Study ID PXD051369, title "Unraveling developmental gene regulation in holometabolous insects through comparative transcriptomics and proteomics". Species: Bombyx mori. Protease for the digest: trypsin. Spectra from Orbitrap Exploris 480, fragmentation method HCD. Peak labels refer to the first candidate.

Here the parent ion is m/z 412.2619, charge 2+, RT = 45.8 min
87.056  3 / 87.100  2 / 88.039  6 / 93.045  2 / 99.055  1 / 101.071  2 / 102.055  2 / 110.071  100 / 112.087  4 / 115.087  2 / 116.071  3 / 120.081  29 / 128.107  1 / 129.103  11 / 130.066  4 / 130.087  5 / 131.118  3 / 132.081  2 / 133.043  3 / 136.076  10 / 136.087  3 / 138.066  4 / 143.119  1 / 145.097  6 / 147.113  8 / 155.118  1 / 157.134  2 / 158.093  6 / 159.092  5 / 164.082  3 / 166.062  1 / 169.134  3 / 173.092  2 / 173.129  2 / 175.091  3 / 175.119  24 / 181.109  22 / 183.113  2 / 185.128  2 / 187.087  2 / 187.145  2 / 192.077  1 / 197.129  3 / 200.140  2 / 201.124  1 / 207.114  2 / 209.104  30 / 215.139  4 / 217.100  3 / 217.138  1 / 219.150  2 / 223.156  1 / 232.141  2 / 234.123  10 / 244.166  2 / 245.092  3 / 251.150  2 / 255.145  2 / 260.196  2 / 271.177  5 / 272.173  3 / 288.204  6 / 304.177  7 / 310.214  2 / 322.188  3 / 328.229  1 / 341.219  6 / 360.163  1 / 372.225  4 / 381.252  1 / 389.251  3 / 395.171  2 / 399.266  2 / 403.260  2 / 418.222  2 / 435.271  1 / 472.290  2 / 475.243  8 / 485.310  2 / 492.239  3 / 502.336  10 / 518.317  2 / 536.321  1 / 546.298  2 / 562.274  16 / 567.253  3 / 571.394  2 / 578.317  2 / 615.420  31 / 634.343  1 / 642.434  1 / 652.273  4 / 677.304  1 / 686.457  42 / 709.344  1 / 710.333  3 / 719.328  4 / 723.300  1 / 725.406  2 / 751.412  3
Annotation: y_1 +R = 175.119, y_2 +I = 288.204, y_3 +T = 389.251, y_4 +L = 502.336, y_5 +I = 615.420, y_6 +A = 686.457, b_2 +HA = 209.104, b_3 +I = 322.188, b_4 +L = 435.271, b_5 +T = 536.321, y_1-NH3 = 158.093, y_2-NH3 = 271.177, y_3-NH3 = 372.225, y_4-NH3 = 485.310, b_3-H2O = 304.177, a_2 = 181.109, parent-H2O^2 = 403.260, int AI-CO = 157.134, int AI = 185.128, int LT-CO = 187.145, int LT-H2O = 197.129, int LT = 215.139, imm H = 110.071, imm R-NH3 = 112.087
Rank 1: HAILTIR
Estimated probability: 99%
Monoisotopic mass: 822.5076 Da
Precursor error: +2.0 ppm
Explained intensity: 55%
Bond coverage: 6 of 6
Looks chimeric with: NFSGGWR (2+, m/z 412.20): y_3 = 418.222, y_4 = 475.243, y_5 = 562.274, y_6 = 709.344